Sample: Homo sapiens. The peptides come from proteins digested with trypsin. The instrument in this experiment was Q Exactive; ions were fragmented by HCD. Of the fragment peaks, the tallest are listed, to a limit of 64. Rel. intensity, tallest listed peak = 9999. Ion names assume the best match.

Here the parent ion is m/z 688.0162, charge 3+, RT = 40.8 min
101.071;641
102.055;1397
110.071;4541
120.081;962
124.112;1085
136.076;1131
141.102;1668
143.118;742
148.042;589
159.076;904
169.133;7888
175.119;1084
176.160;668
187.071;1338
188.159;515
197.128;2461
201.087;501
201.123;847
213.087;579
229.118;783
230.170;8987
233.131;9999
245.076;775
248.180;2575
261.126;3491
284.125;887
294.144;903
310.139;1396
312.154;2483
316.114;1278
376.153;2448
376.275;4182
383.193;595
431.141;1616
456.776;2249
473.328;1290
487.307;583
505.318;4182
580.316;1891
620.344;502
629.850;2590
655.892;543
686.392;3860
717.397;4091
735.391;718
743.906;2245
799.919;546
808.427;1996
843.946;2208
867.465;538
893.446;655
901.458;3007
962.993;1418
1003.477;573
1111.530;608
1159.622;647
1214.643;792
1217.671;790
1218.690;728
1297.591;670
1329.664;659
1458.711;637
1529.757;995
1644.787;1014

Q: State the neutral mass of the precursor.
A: In daltons, 2061.027, from (m/z − 1.00728) × 3.

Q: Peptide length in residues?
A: Its length is 16 residues.

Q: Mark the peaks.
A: y1 at 376.275, y2 at 505.318, y3 at 620.344, y4 at 717.397, y8 at 1159.622, y8(2+) at 580.316, y9(2+) at 629.850, y10(2+) at 686.392, y11(2+) at 743.906, y12(2+) at 808.427, y13(2+) at 843.946, y14(2+) at 901.458, b2 at 261.126, b3 at 376.153, y2-18 at 487.307, y11-17(2+) at 735.391, y12-17(2+) at 799.919, b2-64 at 197.128, b3-64 at 312.154, b4-64 at 383.193, a2 at 233.131, int(DA-28) at 159.076, int(DA) at 187.071, int(AE) at 201.087, int(LD-28) at 201.123, int(PD) at 213.087, int(LD) at 229.118, int(ED) at 245.076, int(DAE) at 316.114, int(DAED) at 431.141, imm(E) at 102.055, cleaved tag at 230.170

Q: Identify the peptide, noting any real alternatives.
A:
* M[+15.9949]LDAEDIVNTARPDEK[+229.1629] (prob. 99%)

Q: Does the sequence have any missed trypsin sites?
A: None were missed.

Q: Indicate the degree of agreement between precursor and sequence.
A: By calculation the m/z is 688.0157, which means an error of +0.8 ppm.